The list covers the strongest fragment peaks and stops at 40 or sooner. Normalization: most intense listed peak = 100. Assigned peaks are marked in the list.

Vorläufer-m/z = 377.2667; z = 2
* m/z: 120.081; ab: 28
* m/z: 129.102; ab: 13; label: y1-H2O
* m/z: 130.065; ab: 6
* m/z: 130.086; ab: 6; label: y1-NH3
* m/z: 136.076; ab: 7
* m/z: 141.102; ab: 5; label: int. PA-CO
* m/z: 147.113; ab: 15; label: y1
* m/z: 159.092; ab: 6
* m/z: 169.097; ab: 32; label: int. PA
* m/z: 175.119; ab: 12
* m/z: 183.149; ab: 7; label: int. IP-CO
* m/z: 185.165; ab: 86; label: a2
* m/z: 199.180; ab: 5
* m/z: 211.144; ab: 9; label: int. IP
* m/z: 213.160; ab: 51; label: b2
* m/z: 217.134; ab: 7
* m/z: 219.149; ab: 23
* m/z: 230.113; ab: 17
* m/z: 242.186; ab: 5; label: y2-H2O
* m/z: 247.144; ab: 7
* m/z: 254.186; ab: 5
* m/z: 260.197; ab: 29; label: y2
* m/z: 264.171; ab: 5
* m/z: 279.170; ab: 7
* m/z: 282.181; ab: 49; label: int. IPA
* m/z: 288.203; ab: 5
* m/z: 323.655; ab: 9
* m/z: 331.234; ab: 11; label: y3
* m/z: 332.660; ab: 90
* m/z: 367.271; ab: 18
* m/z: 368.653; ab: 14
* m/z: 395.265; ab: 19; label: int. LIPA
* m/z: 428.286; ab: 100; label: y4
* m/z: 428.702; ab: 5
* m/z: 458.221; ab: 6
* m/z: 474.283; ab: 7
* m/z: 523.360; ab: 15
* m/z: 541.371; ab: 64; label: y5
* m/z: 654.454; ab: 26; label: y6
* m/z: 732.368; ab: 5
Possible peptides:
* VLIPALK 50%
* VLLPAIK 50%
I/L variants: identical fragment masses.
Observed mass: 752.519 Da

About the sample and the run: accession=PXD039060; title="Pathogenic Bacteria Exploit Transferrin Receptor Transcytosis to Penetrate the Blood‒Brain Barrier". Sample origin: Homo sapiens. Sample details: strain: HBMEC (human brain microvascular endothelial cells). The digest was prepared with trypsin. MS2 spectra: HCD, acquired on Q Exactive HF.